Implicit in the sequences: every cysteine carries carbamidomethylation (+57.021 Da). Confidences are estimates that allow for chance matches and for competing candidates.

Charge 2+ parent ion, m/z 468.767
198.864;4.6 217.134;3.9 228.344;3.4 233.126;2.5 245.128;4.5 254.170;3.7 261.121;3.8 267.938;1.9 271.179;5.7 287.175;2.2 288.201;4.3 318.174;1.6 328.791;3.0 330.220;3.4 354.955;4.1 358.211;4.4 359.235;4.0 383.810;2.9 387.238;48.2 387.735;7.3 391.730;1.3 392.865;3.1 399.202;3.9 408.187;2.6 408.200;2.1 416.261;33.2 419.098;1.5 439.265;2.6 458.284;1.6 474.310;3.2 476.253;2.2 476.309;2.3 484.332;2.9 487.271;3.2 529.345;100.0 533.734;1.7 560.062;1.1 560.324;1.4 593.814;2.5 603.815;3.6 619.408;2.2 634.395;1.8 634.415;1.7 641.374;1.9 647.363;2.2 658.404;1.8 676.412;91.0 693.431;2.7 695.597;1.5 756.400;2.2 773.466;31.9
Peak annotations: 288.20 is y2 +LR, 359.24 is y3 +A, 416.26 is y4 +G, 529.35 is y5 +L, 676.41 is y6 +F, 773.47 is y7 +P, 387.24 is y7(2+), 261.12 is b2 +YP, 408.19 is b3 +F, 271.18 is y2-NH3, 233.13 is a2, 217.13 is int. PF-CO, 245.13 is int. PF, 358.21 is int. PFL
Proposed sequence: YPFLGALR (confident, 99%)
Formula: C46H69N11O10 | Cleavages seen: 6 of 7 | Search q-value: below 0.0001 | Protein match: NADH-quinone oxidoreductase subunit H (nuoH, Q9A6Y1) | Position in protein: 143-150 | Neutral mass: 935.519 Da | Order not shown by the fragments: L7-R8

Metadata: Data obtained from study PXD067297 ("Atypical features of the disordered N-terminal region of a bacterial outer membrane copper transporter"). Sampled organism(s): Caulobacter vibrioides NA1000. Recorded for this sample: strain: NA1000; medium: PYE. The protease here was trypsin. Mass spectrometer used: timsTOF Pro.